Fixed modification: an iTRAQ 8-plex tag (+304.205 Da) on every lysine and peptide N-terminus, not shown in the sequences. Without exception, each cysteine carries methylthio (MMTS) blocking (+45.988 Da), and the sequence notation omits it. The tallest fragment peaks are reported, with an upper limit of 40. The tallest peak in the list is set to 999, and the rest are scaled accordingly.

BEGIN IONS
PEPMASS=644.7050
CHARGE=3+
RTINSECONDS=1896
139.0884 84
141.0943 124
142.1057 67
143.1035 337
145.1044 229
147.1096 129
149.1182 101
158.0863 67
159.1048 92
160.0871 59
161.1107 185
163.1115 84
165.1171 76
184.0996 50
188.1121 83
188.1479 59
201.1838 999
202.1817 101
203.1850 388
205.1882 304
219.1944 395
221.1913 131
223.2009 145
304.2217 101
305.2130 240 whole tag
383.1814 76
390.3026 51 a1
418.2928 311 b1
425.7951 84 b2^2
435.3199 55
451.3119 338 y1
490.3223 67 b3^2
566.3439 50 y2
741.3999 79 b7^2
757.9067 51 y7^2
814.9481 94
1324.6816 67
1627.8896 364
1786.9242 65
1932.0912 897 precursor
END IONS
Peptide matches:
1. LKEEEEDK, probability 0.90
Modified residues: only the fixed ones
Calculated mass: 1931.0980 Da
Explained intensity: 30%
Cleavages seen: 5 of 7
From protein: Calreticulin (CALR, P27797)
Location: 367-374
Precursor neutral mass: 1931.093 Da
Order not fixed by the main ion series: none

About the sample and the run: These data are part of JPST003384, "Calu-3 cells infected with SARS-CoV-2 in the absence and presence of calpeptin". The analysed material came from Homo sapiens. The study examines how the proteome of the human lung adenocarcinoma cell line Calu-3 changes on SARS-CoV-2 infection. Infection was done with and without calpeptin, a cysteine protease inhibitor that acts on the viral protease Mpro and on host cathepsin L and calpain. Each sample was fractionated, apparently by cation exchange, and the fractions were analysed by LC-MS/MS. Conditions of this sample: strain: Calu-3; material: cells. Protein digestion was performed with trypsin. The instrument used was TripleTOF 5600.